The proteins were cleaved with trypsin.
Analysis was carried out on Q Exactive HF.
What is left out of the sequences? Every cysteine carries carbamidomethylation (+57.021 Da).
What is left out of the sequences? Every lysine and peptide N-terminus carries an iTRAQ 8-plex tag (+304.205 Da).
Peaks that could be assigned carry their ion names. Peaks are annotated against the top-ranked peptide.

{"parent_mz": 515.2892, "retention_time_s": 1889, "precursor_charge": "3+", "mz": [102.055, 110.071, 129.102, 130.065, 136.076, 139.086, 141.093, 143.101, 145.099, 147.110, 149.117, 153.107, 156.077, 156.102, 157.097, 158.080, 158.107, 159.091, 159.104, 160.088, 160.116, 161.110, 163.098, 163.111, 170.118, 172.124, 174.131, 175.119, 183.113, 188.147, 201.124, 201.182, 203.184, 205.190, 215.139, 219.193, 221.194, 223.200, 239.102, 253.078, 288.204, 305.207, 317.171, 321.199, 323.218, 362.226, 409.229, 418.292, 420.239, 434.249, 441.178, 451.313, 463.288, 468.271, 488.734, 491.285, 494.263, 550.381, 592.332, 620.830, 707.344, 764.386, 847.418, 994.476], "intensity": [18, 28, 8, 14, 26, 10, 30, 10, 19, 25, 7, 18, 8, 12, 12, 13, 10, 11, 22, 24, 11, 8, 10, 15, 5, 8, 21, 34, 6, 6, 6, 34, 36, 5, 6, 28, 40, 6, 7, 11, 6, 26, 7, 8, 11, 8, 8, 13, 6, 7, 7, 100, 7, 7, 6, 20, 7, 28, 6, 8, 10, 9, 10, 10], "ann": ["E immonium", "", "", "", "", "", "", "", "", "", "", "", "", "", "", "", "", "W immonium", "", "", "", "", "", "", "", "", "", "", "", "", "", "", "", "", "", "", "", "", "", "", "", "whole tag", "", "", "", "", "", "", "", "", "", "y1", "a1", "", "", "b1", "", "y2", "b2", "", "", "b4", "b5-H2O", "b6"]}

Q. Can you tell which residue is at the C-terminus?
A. Lysine (K).

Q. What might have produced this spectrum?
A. WTDGTEVK, 98%

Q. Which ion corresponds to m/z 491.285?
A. Peak m/z 491.285 -> b1: the first residue (W), charge 1+.